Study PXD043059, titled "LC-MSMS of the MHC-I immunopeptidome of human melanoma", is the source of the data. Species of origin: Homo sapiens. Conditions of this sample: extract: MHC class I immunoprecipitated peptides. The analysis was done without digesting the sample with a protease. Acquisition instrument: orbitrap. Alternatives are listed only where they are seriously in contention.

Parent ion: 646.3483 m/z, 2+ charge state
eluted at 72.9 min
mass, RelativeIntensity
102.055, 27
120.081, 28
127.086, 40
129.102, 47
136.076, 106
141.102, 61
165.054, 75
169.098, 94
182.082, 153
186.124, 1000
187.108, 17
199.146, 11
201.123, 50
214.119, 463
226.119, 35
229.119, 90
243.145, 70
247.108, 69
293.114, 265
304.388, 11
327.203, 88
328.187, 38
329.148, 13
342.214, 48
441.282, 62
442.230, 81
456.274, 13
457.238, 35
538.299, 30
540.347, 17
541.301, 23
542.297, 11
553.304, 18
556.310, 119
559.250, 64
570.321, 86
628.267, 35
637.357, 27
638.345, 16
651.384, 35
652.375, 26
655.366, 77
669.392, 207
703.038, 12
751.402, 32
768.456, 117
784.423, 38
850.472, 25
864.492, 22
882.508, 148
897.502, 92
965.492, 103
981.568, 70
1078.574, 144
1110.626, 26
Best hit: NVIDVNKVVEY
ID confidence: 0.99
Formula: C58H94N14O19 | Monoisotopic mass: 1290.6820 Da | Mass error: +0.1 ppm | Backbone bonds with an ion: 8 of 10 | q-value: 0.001 | Species: Homo sapiens
Assigned peaks:
y1 182.082
y5 637.357
y6 751.402
y7 850.472
y8 965.492
y9 1078.574
b2 214.119
b3 327.203
b4 442.230
b5 541.301
b8 882.508
b9 981.568
b10 1110.626
y2-H2O 293.114
b8-H2O 864.492
a2 186.124
internal VV 199.146
internal ID-CO 201.123
internal ID 229.119
internal NK 243.145
internal VID 328.187
internal DVN 329.148
internal VNK 342.214
internal VNKV 441.282
internal DVNK 457.238
E immonium 102.055
Y immonium 136.076